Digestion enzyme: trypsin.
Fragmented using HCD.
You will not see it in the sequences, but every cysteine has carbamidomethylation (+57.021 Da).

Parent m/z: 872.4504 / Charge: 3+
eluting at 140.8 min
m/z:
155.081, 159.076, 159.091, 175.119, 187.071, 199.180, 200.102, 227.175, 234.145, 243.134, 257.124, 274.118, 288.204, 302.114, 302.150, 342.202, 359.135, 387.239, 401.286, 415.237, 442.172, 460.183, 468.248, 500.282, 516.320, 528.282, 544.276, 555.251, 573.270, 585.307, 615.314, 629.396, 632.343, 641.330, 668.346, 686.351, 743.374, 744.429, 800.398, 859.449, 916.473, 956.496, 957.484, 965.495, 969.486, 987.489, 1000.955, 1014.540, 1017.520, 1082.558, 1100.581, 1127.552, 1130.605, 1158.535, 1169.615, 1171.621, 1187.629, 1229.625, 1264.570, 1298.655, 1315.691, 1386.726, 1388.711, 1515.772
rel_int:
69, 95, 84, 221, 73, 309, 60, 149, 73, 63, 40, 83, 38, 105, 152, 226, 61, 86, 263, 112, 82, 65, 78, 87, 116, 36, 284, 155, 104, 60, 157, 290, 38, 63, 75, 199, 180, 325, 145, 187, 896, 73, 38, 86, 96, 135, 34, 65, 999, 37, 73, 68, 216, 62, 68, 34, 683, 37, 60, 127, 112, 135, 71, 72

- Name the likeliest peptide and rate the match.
  * LIDWGTPGFLEAQGLTGDDLDLIR, 99%

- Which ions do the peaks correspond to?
  int. PG at 155.081; int. GT at 159.076; imm(W) at 159.091; y1 at 175.119; a2 at 199.180; int. AQ at 200.102; b2 at 227.175; int. LE at 243.134; int. AQG at 257.124; int. DW-CO at 274.118; y2 at 288.204; int. DW at 302.114; int. PGF at 302.150; b3 at 342.202; int. DWG at 359.135; y3 at 401.286; int. PGFL at 415.237; int. DWGT at 460.183; y4 at 516.320; b4 at 528.282; int. PGFLE at 544.276; b5 at 585.307; int. PGFLEA at 615.314; y5 at 629.396; b6-H2O at 668.346; b6 at 686.351; y6 at 744.429; y7 at 859.449; y8 at 916.473; y18-H2O 2+ at 956.496; y18 2+ at 965.495; b9-H2O at 969.486; b9 at 987.489; y9 at 1017.520; b10-H2O at 1082.558; b10 at 1100.581; y10 at 1130.605; y11-H2O at 1169.615; y11 at 1187.629; b11 at 1229.625; y12-NH3 at 1298.655; y12 at 1315.691; y13 at 1386.726; y14 at 1515.772

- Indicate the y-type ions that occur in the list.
  y1, y2, y3, y4, y5, y6, y7, y8, y9, y10, y11, y12, y13, y14 and y18.

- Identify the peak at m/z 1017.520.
  The identity of the m/z 1017.520 peak is y9: the last 9 residues (TGDDLDLIR), charge 1+.